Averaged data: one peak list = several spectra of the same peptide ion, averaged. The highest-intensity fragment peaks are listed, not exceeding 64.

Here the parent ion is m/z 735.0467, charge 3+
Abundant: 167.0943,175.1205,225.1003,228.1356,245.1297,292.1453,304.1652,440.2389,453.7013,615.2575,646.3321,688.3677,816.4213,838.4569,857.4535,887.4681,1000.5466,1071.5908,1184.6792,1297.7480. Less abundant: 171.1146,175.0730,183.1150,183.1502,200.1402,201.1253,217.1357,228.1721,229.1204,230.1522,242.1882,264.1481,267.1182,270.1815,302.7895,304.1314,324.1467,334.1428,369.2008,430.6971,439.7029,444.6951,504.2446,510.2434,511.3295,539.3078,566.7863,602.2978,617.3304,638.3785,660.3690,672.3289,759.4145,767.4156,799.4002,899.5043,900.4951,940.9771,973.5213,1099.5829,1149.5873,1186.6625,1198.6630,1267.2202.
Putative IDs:
1. HSFNEPH[+57.0215]ILAIAQAIAEER (almost certain, 98%)
Modified residues: carbamidomethylation on H7
Intensity explained: 50%
Bonds covered: 13 of 18
Protein: Phosphoglucomutase (pgm, P36938)
Species: Escherichia coli
Residues whose order the peaks leave open: H1-S2, F3-E5, P6-H7, A16-E17
Matched peaks: y1 = 175.12; y2 = 304.17; y4 = 504.24; y5 = 617.33; y6 = 688.37; y7 = 816.42; y8 = 887.47; y9 = 1000.55; y10 = 1071.59; y11 = 1184.68; y12 = 1297.75; b2 = 225.10; b5 = 615.26; b7++ = 453.70; b8++ = 510.24; b9++ = 566.79; b10++ = 602.30; y7-NH3 = 799.40; b7-H2O++ = 444.70; PH[+57.0215]-CO internal = 264.15; PH[+57.0215] internal = 292.15

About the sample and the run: The specimen is from Escherichia coli. Fragment ions were generated by HCD.